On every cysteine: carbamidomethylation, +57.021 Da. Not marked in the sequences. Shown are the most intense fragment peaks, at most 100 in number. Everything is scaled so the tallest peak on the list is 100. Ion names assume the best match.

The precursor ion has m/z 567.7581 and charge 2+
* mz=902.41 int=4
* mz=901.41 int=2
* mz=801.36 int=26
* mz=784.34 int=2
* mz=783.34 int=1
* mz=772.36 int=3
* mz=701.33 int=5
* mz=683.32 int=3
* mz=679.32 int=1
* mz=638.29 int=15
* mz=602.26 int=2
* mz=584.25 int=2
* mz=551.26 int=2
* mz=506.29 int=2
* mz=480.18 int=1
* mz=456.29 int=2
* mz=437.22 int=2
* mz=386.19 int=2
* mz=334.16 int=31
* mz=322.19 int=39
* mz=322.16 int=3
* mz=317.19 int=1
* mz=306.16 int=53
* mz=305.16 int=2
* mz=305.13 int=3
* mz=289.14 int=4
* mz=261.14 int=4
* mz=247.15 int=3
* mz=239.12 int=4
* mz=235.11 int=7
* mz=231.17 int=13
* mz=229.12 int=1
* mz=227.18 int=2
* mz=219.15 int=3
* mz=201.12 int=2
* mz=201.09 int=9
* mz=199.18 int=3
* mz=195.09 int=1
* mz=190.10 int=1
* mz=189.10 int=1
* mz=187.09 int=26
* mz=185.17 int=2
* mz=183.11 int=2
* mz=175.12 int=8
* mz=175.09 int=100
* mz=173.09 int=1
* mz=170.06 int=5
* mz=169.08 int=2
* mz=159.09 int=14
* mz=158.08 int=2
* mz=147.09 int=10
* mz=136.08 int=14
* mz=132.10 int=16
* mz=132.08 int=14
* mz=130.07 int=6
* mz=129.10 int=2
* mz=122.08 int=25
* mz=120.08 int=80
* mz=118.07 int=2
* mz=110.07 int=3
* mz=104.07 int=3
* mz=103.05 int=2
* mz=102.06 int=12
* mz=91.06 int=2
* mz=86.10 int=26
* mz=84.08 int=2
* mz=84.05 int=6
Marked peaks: imm. F 120.08, a2+ 306.16, y2+ 322.19, b2+ 334.16, y6+ 801.36, y5+ 638.29, imm. W 159.09, imm. Y 136.08, y1+ 175.12, y4+ 551.26, y3+ 437.22, y6-NH3+ 784.34, y2-NH3+ 305.16, b4+ 584.25, y6-H2O+ 783.34, internal YSND 480.18
Interpretation: FWYSNDFR
Certainty: 99%
Lower-ranked matches: none in contention
PTMs: none | Chemical formula: C55H67N13O14 | Explained intensity: 45% | Bond coverage: 6 of 7 | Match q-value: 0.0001 | Order not shown by the fragments: F1-W2

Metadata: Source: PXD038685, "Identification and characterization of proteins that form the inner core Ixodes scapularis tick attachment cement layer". Species in the dataset: Ixodes scapularis and Oryctolagus cuniculus. Conditions of this sample: extract: urea protein extract, trypsin digest. enzyme=trypsin. The mass spectrometer used for acquisition was Q Exactive HF.